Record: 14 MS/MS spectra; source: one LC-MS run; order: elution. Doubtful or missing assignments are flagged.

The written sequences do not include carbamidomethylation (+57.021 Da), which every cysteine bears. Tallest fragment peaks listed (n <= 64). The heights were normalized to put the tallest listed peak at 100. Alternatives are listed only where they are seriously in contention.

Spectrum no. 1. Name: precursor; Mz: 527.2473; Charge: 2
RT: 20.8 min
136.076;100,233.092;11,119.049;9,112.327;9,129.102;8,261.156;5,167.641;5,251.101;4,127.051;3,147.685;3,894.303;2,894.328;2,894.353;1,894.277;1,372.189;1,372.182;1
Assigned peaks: nothing assigned
Suggested sequence: unidentified

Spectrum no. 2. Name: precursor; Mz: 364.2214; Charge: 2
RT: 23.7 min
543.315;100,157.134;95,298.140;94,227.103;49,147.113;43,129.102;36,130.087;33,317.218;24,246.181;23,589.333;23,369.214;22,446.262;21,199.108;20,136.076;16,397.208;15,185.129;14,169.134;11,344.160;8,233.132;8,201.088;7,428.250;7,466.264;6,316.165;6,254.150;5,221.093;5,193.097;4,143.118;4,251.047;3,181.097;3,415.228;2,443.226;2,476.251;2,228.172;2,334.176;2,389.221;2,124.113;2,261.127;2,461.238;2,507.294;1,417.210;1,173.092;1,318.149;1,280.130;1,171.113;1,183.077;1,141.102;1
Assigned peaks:
y1	147.113
y2	246.181
y3	317.218
y4	446.262
y5	543.315
b2	185.129
y1-H2O	129.102
y1-NH3	130.087
y2-H2O	228.172
y4-H2O	428.250
a2	157.134
int. AV-CO	143.118
int. AV	171.113
int. EA-CO	173.092
int. EA-H2O	183.077
int. PE-CO	199.108
int. EA	201.088
int. PE	227.103
int. PEA-H2O	280.130
int. PEA	298.140
int. PEAV	397.208
Suggested sequence: ALPEAVK
ID confidence: highly likely
Other candidates: nothing close
Elemental formula: C33H58N8O10 | Precursor mass error: +0.9 ppm | Bond coverage: 5 of 6

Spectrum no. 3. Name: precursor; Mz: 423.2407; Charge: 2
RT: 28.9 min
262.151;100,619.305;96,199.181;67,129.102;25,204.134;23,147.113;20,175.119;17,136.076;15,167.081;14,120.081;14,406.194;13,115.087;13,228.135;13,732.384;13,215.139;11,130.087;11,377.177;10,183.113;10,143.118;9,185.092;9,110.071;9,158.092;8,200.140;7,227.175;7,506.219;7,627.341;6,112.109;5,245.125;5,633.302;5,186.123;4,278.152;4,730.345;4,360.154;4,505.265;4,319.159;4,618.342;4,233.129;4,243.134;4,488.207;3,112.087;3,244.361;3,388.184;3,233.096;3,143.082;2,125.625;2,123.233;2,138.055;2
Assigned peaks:
y1	175.119
y2	262.151
y3	377.177
y4	506.219
y5	619.305
y6	732.384
b2	227.175
y1-NH3	158.092
y2-NH3	245.125
y3-NH3	360.154
y4-H2O	488.207
a2	199.181
int. IE-CO	215.139
int. IE	243.134
imm. R-NH3	112.087
Suggested sequence: LIIEDSR
ID confidence: almost certain
Other candidates: nothing close
Elemental formula: C36H64N10O13 | Precursor mass error: +1.7 ppm | Bond coverage: 6 of 6

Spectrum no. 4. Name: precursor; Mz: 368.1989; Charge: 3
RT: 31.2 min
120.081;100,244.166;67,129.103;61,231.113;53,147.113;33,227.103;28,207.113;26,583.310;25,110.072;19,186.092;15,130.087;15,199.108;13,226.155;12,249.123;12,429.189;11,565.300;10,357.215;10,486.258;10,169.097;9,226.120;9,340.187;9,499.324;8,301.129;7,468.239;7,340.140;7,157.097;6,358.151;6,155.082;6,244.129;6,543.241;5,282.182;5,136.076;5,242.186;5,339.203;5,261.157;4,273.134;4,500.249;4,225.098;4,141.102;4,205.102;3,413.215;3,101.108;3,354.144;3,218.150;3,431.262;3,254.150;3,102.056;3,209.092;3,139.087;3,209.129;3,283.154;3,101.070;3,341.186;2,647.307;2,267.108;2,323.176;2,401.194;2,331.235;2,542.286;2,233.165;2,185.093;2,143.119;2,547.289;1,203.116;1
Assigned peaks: nothing assigned
Suggested sequence: unknown

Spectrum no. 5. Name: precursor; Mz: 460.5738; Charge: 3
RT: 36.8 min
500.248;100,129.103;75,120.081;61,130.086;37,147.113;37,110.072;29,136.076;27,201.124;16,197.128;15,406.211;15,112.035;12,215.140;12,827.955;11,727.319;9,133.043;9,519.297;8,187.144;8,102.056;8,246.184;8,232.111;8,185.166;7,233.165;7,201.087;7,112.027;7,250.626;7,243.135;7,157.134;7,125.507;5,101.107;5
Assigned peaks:
y1	147.113
y2	246.184
y3	406.211
y4	519.297
b4	500.248
b4^2	250.626
y1-H2O	129.103
y1-NH3	130.086
imm. K	101.107
imm. C(cam)	133.043
Suggested sequence: LRDDITM(+15.99)LCVK
ID confidence: highly likely
Other candidates: nothing close
Elemental formula: C57H102N16O19S2 | Precursor mass error: +3.4 ppm | Bond coverage: 5 of 10

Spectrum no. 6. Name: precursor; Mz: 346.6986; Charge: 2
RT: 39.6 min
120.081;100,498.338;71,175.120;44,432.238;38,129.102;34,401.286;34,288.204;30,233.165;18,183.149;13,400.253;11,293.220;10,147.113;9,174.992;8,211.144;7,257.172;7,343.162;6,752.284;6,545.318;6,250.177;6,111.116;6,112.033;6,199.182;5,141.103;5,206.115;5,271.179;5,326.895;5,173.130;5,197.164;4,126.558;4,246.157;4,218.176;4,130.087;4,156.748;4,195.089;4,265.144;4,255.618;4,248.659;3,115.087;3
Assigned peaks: nothing assigned
Suggested sequence: no confident match

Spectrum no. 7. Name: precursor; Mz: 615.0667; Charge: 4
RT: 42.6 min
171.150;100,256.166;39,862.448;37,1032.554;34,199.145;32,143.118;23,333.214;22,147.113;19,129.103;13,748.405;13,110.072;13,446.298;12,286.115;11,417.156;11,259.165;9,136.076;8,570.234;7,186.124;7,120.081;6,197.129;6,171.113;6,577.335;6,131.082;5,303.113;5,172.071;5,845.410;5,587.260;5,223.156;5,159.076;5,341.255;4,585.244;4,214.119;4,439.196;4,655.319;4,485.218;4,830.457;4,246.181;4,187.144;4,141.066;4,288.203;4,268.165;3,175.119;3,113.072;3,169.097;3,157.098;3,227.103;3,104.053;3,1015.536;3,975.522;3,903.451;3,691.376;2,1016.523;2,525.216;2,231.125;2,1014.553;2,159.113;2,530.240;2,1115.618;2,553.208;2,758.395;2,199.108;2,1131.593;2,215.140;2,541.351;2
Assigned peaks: nothing assigned
Suggested sequence: unassigned
Several fragments fit a peptide of similar m/z: VVGINGNMISVK (2+, m/z 615.85): y1 147.113, b2 199.145, y2 246.181, b3 256.166, y3 333.214, y4 446.298, y5 577.335, y6 691.376, y7 748.405, y8 862.448, y9 975.522, y10 1032.554

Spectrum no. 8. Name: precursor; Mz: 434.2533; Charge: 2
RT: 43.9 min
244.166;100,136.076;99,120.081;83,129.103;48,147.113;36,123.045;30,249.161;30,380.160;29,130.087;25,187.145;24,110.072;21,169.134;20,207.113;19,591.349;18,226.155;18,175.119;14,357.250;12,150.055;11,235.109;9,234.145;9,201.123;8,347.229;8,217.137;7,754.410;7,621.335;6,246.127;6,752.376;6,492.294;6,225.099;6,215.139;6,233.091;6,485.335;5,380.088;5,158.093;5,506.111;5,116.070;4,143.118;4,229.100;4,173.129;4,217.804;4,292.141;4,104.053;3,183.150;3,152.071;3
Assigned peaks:
y1	147.113
y2	244.166
y3	357.250
y5	591.349
y6	754.410
y1-H2O	129.103
y1-NH3	130.087
y2-H2O	226.155
a2	249.161
int. SF-CO	207.113
int. SF	235.109
imm. F	120.081
imm. Y	136.076
Suggested sequence: IYSFLPK
ID confidence: highly likely
Other candidates: nothing close
Elemental formula: C44H66N8O10 | Precursor mass error: +2.1 ppm | Bond coverage: 5 of 6

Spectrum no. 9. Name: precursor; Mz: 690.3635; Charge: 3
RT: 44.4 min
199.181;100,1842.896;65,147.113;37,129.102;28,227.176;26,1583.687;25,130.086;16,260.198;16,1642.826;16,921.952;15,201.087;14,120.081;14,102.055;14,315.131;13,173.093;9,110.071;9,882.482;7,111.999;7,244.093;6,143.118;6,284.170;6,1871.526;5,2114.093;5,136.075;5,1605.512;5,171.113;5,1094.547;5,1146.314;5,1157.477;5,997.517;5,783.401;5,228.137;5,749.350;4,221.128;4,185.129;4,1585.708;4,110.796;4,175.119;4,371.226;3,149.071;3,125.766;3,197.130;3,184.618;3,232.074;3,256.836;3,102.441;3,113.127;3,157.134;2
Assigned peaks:
y1	147.113
y2	260.198
y6	749.350
y14	1642.826
y16	1842.896
y16^2	921.952
b2	227.176
y1-H2O	129.102
y1-NH3	130.086
y3-H2O	371.226
a2	199.181
int. IA-CO	157.134
int. AE-CO	173.093
int. IA	185.129
int. AE	201.087
int. AC	232.074
int. EN	244.093
int. AEN	315.131
imm. E	102.055
Suggested sequence: IIAENLNAIRPDACEEIK
ID confidence: highly likely
Other candidates: nothing close
Elemental formula: C88H149N25O30S | Precursor mass error: +3.1 ppm | Bond coverage: 5 of 17

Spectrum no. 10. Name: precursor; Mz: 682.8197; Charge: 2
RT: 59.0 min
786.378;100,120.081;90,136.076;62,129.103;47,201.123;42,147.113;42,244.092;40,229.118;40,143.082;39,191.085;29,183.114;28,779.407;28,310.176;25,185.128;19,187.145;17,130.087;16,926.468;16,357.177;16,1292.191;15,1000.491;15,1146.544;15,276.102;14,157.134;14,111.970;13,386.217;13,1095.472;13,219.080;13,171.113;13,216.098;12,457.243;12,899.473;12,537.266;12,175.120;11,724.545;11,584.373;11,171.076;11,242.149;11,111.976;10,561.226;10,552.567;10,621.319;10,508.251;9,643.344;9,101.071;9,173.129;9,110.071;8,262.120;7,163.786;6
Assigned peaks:
y1	175.120
y4	508.251
y7	779.407
y8	926.468
y10	1146.544
b2	219.080
b3	276.102
a2	191.085
imm. F	120.081
imm. Y	136.076
Suggested sequence: SMGYFSALEFGR
ID confidence: highly likely
Other candidates: nothing close
Elemental formula: C62H89N15O18S | Precursor mass error: +1.3 ppm | Bond coverage: 6 of 11

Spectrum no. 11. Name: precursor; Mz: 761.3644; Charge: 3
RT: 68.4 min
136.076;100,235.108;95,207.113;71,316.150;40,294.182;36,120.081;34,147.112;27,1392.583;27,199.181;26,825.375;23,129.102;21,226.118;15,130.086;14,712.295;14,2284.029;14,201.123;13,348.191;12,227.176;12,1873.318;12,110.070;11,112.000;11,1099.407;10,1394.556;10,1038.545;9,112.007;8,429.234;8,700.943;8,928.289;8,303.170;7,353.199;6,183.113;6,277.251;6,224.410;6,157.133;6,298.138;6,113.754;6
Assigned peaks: nothing assigned
Suggested sequence: unassigned

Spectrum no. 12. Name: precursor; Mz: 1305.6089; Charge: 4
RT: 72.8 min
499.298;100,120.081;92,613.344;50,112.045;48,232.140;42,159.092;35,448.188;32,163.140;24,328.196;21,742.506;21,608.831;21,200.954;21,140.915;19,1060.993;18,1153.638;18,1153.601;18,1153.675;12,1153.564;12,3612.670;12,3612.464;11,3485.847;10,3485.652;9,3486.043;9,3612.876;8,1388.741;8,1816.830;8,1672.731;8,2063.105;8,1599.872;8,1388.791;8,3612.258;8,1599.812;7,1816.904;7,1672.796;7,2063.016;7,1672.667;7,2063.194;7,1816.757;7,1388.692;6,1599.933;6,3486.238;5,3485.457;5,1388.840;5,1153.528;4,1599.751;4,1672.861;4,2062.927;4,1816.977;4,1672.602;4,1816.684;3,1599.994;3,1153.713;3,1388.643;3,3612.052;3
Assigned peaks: nothing assigned
Suggested sequence: unassigned

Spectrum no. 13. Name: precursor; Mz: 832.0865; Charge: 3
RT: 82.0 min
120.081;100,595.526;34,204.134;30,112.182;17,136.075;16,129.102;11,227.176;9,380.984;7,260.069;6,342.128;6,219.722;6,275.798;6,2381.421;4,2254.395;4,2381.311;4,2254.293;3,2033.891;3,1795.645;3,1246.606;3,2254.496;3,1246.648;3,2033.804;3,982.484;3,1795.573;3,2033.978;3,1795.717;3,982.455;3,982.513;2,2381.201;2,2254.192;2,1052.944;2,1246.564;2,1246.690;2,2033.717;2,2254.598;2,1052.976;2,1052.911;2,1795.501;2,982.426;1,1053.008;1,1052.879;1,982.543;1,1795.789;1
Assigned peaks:
y2	204.134
y9	982.484
y21	2381.201
b2	227.176
imm. F	120.081
imm. Y	136.075
Suggested sequence: IIEETADIFSFVFYQTGTDIKG
ID confidence: about even
Other candidates: nothing close

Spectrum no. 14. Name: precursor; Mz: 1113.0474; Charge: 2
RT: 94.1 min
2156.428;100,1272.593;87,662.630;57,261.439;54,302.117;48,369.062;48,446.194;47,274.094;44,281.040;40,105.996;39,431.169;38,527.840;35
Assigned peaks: nothing assigned
Suggested sequence: no confident match

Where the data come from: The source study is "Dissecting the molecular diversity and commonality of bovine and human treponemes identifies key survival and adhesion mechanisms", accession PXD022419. Comparative genomics of bovine digital dermatitis treponemes, human treponemes and a bovine gastrointestinal treponeme, supported by shotgun proteomics of the sequenced strains grown in routine culture. Proteomes were used to confirm expression of genes unique to bovine strains, such as the phosphate utilisation cluster and the mannuronic acid sugar pathway. The sample: organism: Treponema pedis; material: cell pellet. Protease for the digest: trypsin. The mass spectrometer was Q Exactive.